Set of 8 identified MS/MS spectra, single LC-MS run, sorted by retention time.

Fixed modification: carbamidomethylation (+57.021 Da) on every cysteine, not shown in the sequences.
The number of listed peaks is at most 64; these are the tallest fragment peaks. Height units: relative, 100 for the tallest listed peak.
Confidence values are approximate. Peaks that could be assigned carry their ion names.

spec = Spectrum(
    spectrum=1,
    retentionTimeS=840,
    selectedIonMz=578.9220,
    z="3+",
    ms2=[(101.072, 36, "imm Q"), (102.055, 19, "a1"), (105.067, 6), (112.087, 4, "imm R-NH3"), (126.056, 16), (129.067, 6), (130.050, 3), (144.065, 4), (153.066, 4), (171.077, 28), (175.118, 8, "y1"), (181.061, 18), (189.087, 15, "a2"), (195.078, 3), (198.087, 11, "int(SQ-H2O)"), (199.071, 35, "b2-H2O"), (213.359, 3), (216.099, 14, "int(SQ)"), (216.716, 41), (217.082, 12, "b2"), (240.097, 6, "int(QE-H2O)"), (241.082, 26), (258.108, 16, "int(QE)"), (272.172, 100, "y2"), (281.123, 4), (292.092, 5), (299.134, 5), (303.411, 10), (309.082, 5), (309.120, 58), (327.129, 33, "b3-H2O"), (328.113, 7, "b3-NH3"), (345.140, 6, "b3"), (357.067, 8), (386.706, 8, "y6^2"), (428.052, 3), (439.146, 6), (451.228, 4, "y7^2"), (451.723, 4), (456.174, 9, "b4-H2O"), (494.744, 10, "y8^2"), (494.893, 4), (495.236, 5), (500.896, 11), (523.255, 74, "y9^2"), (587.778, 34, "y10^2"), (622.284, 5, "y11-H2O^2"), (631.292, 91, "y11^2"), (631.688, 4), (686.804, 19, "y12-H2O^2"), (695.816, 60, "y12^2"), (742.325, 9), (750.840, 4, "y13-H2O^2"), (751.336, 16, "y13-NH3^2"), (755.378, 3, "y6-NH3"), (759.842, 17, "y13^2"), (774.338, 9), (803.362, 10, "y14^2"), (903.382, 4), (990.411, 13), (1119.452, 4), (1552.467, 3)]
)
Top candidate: ESQESEGSESQREPR
Match confidence: 99%

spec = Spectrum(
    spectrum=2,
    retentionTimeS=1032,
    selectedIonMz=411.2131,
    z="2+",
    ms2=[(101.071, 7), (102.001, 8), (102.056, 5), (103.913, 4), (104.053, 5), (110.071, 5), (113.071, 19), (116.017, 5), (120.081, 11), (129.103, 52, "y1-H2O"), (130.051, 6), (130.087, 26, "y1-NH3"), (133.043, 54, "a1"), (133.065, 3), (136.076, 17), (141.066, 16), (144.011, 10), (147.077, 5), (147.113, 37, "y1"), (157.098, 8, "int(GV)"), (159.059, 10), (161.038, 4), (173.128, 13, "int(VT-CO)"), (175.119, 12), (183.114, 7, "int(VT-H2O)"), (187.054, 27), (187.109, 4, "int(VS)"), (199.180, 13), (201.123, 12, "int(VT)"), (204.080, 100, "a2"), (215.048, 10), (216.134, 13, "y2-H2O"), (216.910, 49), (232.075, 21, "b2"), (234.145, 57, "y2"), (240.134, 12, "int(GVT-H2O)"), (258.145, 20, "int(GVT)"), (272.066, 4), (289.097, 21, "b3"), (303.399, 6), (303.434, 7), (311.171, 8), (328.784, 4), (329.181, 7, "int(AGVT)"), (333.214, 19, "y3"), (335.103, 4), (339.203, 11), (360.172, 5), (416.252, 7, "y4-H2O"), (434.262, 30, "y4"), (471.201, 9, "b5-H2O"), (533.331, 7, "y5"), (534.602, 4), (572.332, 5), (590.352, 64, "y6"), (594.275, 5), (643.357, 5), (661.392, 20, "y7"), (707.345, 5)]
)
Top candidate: CAGVTVSK
Match confidence: 99%

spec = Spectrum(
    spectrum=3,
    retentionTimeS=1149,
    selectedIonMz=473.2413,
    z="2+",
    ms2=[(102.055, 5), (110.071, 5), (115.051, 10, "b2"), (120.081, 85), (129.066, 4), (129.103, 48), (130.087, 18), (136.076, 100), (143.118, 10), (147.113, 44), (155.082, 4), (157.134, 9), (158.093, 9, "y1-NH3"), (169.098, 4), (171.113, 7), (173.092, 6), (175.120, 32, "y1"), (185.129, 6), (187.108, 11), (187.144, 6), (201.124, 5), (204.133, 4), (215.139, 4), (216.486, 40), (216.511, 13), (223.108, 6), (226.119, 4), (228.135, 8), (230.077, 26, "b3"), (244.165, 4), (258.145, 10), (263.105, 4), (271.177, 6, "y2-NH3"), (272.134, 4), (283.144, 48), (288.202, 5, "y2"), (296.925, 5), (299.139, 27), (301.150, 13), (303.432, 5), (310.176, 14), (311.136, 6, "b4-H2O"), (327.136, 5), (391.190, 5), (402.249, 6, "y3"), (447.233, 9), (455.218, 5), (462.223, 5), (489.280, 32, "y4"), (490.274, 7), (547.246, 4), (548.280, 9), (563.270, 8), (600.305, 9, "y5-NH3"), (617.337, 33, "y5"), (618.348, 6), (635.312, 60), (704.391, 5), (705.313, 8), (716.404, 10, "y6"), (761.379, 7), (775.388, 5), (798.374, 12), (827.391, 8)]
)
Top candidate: GGDVQSNLR
Match confidence: 99%

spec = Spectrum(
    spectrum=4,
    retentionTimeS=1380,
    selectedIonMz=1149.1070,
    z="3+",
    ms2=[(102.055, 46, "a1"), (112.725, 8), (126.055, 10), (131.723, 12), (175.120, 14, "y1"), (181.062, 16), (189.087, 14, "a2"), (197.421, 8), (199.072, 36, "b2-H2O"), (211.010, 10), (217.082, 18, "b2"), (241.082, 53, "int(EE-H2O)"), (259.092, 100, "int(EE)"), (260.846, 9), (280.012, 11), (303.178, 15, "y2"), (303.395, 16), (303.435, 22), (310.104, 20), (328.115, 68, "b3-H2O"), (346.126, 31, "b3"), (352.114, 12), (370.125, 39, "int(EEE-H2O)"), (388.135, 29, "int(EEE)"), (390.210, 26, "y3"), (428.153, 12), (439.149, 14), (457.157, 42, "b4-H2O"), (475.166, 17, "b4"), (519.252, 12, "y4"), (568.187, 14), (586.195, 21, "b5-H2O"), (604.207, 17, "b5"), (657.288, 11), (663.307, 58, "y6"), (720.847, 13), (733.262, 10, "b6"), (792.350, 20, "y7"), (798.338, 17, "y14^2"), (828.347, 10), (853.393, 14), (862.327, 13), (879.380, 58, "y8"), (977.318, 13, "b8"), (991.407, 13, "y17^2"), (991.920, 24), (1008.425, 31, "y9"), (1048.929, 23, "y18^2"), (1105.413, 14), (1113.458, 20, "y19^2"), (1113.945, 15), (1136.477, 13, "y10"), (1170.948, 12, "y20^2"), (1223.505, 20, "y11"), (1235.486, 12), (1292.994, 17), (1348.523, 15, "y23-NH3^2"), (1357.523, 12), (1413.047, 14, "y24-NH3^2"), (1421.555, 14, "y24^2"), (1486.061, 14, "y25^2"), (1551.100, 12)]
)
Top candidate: ESEEEEEDQDEDEEQDKESQESEGSESQR
Match confidence: 99%

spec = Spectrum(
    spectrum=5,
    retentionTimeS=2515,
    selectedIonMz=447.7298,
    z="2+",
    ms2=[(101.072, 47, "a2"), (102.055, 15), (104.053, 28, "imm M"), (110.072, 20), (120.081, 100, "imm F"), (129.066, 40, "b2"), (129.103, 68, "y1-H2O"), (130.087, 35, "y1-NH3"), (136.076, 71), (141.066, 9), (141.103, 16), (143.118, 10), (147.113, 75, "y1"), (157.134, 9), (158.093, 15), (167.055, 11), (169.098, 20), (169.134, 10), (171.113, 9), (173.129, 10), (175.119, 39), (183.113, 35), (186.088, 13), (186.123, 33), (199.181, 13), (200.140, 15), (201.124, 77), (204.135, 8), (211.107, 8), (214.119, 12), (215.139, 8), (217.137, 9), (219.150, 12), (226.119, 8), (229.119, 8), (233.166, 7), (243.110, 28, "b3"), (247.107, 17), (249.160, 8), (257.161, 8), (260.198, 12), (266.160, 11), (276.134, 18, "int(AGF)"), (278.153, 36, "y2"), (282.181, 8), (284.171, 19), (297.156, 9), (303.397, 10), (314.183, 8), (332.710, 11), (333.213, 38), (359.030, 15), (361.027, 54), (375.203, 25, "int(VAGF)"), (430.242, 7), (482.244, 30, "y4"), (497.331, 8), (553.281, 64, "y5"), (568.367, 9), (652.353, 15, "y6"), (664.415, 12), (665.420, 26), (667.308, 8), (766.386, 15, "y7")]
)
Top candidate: GANVAGFMK
Match confidence: 99%

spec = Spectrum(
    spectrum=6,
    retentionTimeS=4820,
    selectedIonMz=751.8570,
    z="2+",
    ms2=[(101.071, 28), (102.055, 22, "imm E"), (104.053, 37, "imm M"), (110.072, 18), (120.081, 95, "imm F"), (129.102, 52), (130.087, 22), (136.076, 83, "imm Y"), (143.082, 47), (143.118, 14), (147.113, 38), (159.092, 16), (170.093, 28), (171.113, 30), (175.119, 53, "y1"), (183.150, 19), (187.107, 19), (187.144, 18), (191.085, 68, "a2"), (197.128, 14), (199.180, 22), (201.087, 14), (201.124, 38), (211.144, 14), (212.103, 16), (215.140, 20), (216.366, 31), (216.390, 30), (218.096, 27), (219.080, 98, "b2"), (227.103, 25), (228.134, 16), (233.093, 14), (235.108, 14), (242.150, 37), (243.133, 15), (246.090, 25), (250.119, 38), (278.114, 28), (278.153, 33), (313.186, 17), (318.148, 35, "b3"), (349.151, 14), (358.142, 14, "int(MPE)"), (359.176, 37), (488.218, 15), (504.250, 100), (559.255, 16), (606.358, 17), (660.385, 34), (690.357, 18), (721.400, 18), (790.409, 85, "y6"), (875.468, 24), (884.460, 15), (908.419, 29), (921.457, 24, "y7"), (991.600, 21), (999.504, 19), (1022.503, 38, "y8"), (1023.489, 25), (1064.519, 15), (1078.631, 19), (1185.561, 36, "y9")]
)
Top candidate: SMVYTMPEFLER
Match confidence: 99%

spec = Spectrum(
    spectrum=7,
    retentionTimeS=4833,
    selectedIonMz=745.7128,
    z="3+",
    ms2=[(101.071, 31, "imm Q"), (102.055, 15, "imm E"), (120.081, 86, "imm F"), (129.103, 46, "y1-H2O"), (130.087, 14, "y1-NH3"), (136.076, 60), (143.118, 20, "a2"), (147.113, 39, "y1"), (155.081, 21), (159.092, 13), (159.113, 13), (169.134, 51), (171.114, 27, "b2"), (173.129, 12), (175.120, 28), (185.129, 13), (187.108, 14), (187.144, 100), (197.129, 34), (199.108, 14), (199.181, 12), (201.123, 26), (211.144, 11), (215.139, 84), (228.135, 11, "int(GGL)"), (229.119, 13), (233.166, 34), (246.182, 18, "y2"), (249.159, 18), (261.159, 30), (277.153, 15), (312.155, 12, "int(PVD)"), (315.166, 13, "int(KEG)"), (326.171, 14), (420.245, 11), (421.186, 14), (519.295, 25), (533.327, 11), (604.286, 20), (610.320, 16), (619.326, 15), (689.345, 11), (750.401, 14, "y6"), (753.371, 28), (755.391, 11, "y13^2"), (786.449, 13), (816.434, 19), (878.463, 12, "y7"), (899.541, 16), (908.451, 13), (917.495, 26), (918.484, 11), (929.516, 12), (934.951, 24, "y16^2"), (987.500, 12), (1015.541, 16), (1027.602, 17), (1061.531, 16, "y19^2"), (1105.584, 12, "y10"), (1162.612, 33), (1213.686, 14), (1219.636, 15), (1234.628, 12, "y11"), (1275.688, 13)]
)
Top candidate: IGPVDEDFKEGGLQFIDEVK
Match confidence: 99%

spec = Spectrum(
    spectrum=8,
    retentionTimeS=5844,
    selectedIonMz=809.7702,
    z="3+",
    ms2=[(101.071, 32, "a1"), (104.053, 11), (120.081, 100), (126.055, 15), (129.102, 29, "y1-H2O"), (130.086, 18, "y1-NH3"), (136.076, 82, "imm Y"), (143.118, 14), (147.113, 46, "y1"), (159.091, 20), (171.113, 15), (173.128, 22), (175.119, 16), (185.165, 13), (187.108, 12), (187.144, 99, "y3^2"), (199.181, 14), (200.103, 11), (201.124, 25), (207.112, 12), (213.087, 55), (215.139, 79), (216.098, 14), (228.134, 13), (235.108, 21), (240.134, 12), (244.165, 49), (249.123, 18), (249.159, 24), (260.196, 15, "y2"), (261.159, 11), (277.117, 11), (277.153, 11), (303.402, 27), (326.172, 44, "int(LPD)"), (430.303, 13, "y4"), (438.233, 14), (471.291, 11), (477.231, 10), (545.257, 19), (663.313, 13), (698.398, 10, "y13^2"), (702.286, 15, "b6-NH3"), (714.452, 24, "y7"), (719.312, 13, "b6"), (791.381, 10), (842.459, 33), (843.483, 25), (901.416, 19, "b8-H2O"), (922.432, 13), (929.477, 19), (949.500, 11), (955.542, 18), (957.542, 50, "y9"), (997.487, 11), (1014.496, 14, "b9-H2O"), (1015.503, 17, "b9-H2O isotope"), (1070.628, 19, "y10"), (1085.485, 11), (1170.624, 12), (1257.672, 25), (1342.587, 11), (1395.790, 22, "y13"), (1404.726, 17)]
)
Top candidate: QYQNQGLSLPDLINEGNLGLIK
Match confidence: 90%
Probable co-eluting peptide: TLFSSQIEELNLPK, 2+, precursor 809.94. Ions: 215.139 [b2], 244.165 [y2], 471.291 [y4], 842.459 [y7], 955.542 [y8], 1257.672 [y11]

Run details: The protein sample was treated with trypsin for digestion. Peptide fragmentation: HCD.